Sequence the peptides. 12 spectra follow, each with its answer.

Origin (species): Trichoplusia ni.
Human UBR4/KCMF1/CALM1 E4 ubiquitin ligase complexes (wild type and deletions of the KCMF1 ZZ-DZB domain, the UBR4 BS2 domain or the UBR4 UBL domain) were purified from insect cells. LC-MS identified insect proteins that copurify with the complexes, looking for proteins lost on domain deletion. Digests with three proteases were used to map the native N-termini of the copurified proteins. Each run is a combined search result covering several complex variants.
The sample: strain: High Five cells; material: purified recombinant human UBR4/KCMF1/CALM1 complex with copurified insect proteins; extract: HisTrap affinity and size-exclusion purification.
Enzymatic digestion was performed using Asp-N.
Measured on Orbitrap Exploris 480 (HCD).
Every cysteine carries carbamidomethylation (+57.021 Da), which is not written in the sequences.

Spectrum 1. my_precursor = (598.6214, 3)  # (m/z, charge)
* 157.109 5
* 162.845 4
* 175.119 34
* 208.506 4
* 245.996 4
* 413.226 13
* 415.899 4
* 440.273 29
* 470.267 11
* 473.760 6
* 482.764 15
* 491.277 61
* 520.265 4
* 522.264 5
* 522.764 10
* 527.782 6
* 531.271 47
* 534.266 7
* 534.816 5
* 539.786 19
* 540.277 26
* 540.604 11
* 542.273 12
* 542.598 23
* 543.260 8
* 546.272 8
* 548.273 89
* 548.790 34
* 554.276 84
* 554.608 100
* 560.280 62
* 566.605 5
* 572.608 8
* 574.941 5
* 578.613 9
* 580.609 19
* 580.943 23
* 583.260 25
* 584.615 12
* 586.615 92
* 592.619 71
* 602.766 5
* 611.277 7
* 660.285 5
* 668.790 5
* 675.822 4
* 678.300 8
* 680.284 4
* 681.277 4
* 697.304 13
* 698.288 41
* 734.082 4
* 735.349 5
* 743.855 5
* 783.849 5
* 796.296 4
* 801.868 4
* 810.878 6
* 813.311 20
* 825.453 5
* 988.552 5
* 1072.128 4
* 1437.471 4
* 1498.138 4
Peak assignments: y1 +R at 175.119; y3 +KH at 440.273; y6^2 +RND at 413.226; y7^2 +R at 491.277; y8^2 +D at 548.790; y13^3 at 560.280; b5 at 583.260; b6 +D at 698.288; b7 +D at 813.311; y1-H2O at 157.109; y7-NH3^2 at 482.764; y8-H2O^2 at 539.786; y8-NH3^2 at 540.277; b10-H2O^2 at 611.277; b11-H2O^2 at 668.790; b13-NH3^2 at 801.868; precursor-H2O^3 at 592.619; int(DDRR) at 543.260
Sequences that fit:
1. DHRSSDDRRNDKHR, probability 90%

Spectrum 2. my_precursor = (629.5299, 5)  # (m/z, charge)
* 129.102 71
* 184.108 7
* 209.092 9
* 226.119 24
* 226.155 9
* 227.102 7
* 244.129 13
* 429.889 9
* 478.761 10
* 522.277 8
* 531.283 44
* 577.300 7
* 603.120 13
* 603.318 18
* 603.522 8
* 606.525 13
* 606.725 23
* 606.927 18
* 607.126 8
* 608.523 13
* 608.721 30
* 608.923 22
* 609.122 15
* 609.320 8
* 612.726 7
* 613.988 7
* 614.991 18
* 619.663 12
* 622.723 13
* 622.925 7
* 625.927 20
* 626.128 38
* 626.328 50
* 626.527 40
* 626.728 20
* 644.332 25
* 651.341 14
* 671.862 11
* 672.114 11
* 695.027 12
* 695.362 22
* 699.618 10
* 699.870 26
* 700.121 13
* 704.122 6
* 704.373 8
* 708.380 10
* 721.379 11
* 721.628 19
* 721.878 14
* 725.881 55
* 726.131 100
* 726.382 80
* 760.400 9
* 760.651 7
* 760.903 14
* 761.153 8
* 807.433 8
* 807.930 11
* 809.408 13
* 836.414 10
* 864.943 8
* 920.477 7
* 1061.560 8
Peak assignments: y7 at 836.414; y9 +PK at 1061.560; y9^2 at 531.283; y11^2 +PE at 644.332; y11^3 at 429.889; y12^2 +K at 708.380; y14^2 +SD at 809.408; y16^3 +PK at 614.991; y26^5 at 606.525; b2 +DK at 244.129; b11^2 at 651.341; b12^2 +P at 699.870; b14^2 +KS at 807.433; b15^2 +D at 864.943; b16^3 +K at 619.663; b18^3 +PE at 695.027; y9-H2O^2 at 522.277; b2-H2O at 226.119; b2-NH3 at 227.102; b16-NH3^2 at 920.477; precursor-H2O^5 at 625.927; precursor-NH3^5 at 626.128; y26^5+i at 606.725; y26^5+2i at 606.927; y26^5+3i at 607.126; precursor-NH3^5+i at 626.328; precursor-NH3^5+2i at 626.527; precursor-NH3^5+3i at 626.728; b18^3+i at 695.362; b14^2+i at 807.930
Sequences that fit:
1. DKSETKVERVEPKSDKPEPKTDRTEKS, probability 90%

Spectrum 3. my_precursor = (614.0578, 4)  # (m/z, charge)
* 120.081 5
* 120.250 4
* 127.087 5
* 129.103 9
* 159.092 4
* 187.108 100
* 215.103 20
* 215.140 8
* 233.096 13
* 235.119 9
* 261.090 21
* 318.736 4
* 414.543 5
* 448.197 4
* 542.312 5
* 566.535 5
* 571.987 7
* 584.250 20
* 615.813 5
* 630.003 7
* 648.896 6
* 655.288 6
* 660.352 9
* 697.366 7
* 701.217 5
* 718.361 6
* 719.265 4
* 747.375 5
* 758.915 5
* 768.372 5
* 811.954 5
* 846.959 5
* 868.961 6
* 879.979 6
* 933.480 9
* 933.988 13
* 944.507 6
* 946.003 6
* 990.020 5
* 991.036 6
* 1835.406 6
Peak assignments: y5 at 584.250; y6 +A at 655.288; y7 +L at 768.372; y16^2 at 868.961; y17^2 +E at 933.480; y18^2 +L at 990.020; y18^3 at 660.352; b2 +DV at 215.103; a2 at 187.108; int(ME-CO) at 233.096; int(PH) at 235.119; int(ME) at 261.090; y17^2+i at 933.988
Sequences that fit:
1. DVMELEDSARGKLLQLAPHEMA, probability 90%

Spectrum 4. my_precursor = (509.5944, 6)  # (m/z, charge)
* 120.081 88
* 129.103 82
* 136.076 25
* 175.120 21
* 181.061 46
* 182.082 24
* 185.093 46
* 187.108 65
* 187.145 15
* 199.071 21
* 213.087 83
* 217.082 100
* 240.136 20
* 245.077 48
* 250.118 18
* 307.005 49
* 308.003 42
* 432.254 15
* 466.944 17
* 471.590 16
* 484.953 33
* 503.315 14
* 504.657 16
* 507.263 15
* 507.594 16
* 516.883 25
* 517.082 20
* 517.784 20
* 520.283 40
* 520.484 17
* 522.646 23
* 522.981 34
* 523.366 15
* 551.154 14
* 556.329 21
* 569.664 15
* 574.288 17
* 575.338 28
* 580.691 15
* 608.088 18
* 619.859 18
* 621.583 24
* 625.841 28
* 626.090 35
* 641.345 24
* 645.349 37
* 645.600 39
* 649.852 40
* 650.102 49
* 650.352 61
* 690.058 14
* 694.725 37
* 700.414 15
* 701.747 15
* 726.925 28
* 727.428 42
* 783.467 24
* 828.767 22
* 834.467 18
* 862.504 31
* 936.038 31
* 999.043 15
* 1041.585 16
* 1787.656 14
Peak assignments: y1 +R at 175.120; y3 +KE at 432.254; y9^2 at 619.859; y11^2 +TL at 726.925; y11^3 at 484.953; y12^2 +L at 783.467; y12^3 at 522.646; y13^3 +T at 556.329; y14^2 +G at 862.504; y14^3 at 575.338; y15^2 +F at 936.038; y17^2 +PN at 1041.585; y17^3 at 694.725; b2 +DE at 245.077; a2 at 217.082; imm(F) at 120.081; y12^3+i at 522.981; y11^2+i at 727.428
Sequences that fit:
1. DEPDPCEKPNFGTLTLKRKHQEKER, probability 90%

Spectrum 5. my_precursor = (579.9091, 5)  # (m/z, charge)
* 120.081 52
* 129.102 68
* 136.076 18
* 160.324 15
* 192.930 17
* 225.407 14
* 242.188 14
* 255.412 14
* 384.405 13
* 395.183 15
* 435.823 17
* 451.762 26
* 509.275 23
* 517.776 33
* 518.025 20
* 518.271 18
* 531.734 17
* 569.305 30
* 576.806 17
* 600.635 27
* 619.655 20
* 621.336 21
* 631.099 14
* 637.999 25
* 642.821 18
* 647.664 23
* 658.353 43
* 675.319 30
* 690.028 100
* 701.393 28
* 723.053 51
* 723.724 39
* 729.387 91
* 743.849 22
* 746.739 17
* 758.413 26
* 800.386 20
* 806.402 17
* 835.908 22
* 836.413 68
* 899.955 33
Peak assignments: y8^2 at 451.762; y9^2 +D at 509.275; y12^2 +CGD at 675.319; y13^2 +H at 743.849; y14^2 +I at 800.386; y15^2 +A at 835.908; y16^2 +K at 899.955; y17^3 +L at 637.999; y19^3 +GV at 690.028; y20^3 +V at 723.053; y21^3 +A at 746.739; b6 at 658.353; b7 +A at 729.387; y1-H2O at 129.102; b5-H2O at 569.305; a7 at 701.393; int(LK) at 242.188
Sequences that fit:
1. DRITTAAVGVLKAIHCGDDGDRGRITK, probability 90%

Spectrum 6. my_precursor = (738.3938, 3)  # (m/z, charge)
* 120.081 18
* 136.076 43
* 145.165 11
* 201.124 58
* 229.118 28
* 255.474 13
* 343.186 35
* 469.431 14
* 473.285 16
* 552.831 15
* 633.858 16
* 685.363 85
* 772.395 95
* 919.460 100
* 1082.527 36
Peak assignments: y4 at 473.285; y6 +PD at 685.363; y6^2 at 343.186; y7 +S at 772.395; y8 +F at 919.460; y9 +Y at 1082.527; b2 +DL at 229.118; a2 at 201.124; imm(F) at 120.081; imm(Y) at 136.076
Sequences that fit:
1. DLIKKQIEYYFSPDNLAR, probability 90%

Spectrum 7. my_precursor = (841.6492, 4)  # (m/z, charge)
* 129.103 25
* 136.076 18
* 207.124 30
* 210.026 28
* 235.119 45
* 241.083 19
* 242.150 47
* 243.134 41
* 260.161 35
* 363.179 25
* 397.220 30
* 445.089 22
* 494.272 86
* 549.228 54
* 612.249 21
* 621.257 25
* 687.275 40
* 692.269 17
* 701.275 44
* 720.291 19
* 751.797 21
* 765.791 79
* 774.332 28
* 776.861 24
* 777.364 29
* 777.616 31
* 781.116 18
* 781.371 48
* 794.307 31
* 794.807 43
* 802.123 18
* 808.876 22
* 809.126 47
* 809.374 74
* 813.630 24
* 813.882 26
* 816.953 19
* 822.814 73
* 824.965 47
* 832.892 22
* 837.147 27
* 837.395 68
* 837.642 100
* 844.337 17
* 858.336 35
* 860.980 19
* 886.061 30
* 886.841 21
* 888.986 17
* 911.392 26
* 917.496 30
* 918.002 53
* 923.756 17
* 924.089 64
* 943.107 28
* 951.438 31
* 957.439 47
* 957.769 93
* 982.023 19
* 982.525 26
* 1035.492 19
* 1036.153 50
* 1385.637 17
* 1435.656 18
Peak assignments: y2 +QL at 260.161; y3 +H at 397.220; y4 +P at 494.272; y17^2 at 824.965; y19^2 +GA at 888.986; y20^2 +G at 917.496; y21^2 +E at 982.023; b6 at 774.332; b7 +H at 911.392; b9^2 +GE at 549.228; b11^2 +GS at 621.257; b12^2 +C at 701.275; b13^2 +E at 765.791; b14^2 +G at 794.307; b15^2 +G at 822.814; b16^2 +A at 858.336; b17^2 +G at 886.841; b27^3 at 886.061; b28^3 +L at 923.756; b29^2 +T at 1435.656; b29^3 at 957.439; b31^3 +PH at 1035.492; y2-H2O at 242.150; y2-NH3 at 243.134; b2-H2O at 241.083; b11-H2O^2 at 612.249; b12-H2O^2 at 692.269; precursor-H2O^4 at 837.147; precursor-NH3^4 at 837.395; int(PH-CO) at 207.124; int(PH) at 235.119; int(PHQ) at 363.179; b14^2+i at 794.807; precursor-NH3^4+i at 837.642; y20^2+i at 918.002; b29^3+i at 957.769; y21^2+i at 982.525
Sequences that fit:
1. [Acetyl]-SEETERHGEGSCEGGAGGGGSSVARVLLTPHQL, probability 90%

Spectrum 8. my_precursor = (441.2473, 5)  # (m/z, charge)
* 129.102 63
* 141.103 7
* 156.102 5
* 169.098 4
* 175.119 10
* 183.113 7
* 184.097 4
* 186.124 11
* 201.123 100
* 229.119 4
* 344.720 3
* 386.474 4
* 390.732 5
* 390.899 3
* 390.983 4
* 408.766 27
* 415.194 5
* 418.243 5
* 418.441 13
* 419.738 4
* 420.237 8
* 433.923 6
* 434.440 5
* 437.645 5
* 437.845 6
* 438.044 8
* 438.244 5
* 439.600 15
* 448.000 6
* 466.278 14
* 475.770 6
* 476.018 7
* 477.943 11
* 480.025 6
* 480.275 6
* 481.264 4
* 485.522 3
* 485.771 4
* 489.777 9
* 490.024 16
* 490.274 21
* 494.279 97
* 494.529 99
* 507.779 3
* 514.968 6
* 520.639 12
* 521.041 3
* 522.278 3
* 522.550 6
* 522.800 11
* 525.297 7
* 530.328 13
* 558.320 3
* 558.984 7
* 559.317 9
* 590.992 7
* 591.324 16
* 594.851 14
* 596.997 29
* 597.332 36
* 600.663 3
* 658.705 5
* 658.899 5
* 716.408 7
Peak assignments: y1 +R at 175.119; y5^2 at 344.720; y6^2 +K at 408.766; y7^2 +D at 466.278; y8^2 +K at 530.328; y9^2 +E at 594.851; y10^2 +K at 658.899; y10^3 at 439.600; y11^2 +D at 716.408; y11^3 at 477.943; y12^3 +K at 520.639; y13^3 +D at 558.984; y14^3 +N at 596.997; y16^3 +GK at 658.705; y17^5 +L at 418.243; b2 +DL at 229.119; y4-NH3 at 558.320; a2 at 201.123; precursor-H2O^5 at 437.645; precursor-NH3^5 at 437.845; int(GKND) at 415.194; precursor-NH3^5+i at 438.044; precursor-NH3^5+2i at 438.244; y13^3+i at 559.317; y14^3+i at 597.332
Sequences that fit:
1. DLGKNDKDKEKDKLLMRR, probability 99%

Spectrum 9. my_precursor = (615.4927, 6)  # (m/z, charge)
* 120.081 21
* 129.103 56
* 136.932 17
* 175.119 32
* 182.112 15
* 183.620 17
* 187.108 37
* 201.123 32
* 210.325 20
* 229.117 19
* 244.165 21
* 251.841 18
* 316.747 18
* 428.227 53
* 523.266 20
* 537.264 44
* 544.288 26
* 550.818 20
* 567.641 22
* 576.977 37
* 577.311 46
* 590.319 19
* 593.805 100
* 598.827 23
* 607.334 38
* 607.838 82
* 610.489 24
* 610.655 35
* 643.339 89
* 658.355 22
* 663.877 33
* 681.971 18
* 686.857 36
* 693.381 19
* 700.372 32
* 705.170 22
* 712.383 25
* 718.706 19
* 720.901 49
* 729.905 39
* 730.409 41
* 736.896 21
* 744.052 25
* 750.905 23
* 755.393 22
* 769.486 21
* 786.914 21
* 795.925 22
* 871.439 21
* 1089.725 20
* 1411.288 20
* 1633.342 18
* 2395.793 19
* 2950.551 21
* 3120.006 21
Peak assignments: y1 +R at 175.119; y3^2 +RR at 244.165; y8^2 at 550.818; y11^2 +NIM at 729.905; b8^2 at 428.227; b10^2 +SM at 537.264; b11^2 +L at 593.805; b12^2 +V at 643.339; b13^2 +S at 686.857; b14^2 +K at 750.905; b16^3 +EV at 576.977; b19^3 +IEQ at 700.372; b20^3 +M at 744.052; y9-H2O^2 at 607.334; y10-H2O^2 at 663.877; y11-H2O^2 at 720.901; y12-NH3^2 at 786.914; int(VS) at 187.108; int(EV-CO) at 201.123; int(EV) at 229.117; b16^3+i at 577.311; y11^2+i at 730.409
Sequences that fit:
1. DRLRAAGDSMLVSKEVIEQMNIMQKELDRRR, probability 90%

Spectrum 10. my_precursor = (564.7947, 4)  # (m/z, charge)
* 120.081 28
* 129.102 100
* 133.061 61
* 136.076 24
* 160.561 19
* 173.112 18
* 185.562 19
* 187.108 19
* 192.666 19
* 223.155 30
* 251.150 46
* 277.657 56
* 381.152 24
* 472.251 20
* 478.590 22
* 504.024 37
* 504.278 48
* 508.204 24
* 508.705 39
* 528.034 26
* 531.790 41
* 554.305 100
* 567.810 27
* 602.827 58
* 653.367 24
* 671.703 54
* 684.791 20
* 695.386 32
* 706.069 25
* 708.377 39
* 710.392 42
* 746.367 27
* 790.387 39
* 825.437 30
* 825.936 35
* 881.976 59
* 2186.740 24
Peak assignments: y4 at 554.305; y4^2 at 277.657; y5 +V at 653.367; y6 +G at 710.392; y14^2 at 825.437; y15^2 +L at 881.976; y17^3 +HL at 671.703; y17^4 at 504.024; b3 +DQH at 381.152; b10^2 at 602.827; b12^2 +PN at 708.377; y17^4+i at 504.278; y14^2+i at 825.936
Sequences that fit:
1. DQHLLEQRLAPNMGVHERL, probability 99%

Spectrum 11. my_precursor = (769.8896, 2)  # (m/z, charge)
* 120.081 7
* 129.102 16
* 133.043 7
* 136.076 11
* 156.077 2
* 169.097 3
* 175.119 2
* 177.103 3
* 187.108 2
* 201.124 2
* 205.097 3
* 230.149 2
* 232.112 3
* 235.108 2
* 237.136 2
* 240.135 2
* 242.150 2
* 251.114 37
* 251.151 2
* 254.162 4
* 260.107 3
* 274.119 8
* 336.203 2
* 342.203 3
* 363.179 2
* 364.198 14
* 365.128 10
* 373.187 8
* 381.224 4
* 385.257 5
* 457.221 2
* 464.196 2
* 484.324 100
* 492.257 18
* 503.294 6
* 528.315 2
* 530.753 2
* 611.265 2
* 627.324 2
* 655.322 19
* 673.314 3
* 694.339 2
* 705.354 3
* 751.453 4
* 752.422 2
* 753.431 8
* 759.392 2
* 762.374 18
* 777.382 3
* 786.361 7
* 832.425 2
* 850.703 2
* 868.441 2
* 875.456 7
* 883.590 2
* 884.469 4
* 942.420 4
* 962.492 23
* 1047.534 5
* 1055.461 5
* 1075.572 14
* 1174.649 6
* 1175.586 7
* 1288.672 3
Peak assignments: y4 at 484.324; y7 +PGD at 753.431; y8 +M at 884.469; y9 +Y at 1047.534; y10 +Q at 1175.586; y11 +L at 1288.672; b2 +[Acetyl]-AH at 251.114; b3 +L at 364.198; b4 +Q at 492.257; b5 +Y at 655.322; b6 +M at 786.361; b9 +PGD at 1055.461; a3 at 336.203; a5 at 627.324; int(LQ) at 242.150; int(HL) at 251.151; int(PR) at 254.162; imm(Y) at 136.076
Sequences that fit:
1. [Acetyl]-AHLQYMPGDPRLV, probability 99%

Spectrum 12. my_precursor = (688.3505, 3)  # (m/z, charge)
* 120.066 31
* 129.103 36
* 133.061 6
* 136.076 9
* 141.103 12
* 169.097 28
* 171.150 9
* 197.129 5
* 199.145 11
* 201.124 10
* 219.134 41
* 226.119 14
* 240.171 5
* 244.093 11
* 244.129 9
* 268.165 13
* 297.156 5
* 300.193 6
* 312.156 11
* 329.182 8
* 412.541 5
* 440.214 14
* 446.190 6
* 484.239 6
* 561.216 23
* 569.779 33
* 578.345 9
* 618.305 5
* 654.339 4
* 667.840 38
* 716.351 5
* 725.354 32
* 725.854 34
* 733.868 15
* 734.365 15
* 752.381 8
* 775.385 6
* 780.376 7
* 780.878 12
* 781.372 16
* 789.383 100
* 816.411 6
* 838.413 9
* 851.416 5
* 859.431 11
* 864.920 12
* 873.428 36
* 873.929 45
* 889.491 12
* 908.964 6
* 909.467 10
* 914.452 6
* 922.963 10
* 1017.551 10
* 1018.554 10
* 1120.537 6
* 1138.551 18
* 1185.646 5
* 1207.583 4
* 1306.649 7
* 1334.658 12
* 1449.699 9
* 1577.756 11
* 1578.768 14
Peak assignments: y1 +T at 120.066; y2 +V at 219.134; b2 +DK at 244.129; b4 +SD at 446.190; b5 +D at 561.216; b10 at 1138.551; b10^2 at 569.779; b11^2 +P at 618.305; b12^2 +V at 667.840; b13 +D at 1449.699; b13^2 at 725.354; b14 +Q at 1577.756; b14^2 at 789.383; b16^2 +PA at 873.428; b17^2 +V at 922.963; y2-H2O at 201.124; y3-H2O at 300.193; b2-H2O at 226.119; b10-H2O at 1120.537; b13-H2O^2 at 716.351; b14-H2O^2 at 780.376; b16-NH3^2 at 864.920; b17-NH3^2 at 914.452; int(PA-CO) at 141.103; int(PA) at 169.097; int(VV-CO) at 171.150; int(PV) at 197.129; int(VV) at 199.145; int(DQ) at 244.093; int(PAV) at 268.165; int(QPA) at 297.156; int(PVD) at 312.156; int(PVDQ) at 440.214; int(PNRPL) at 578.345; b13^2+i at 725.854; b14-H2O^2+i at 780.878; b16^2+i at 873.929; b14+i at 1578.768
Sequences that fit:
1. DKSDDPNRPLPVDQPAVVT, probability 98%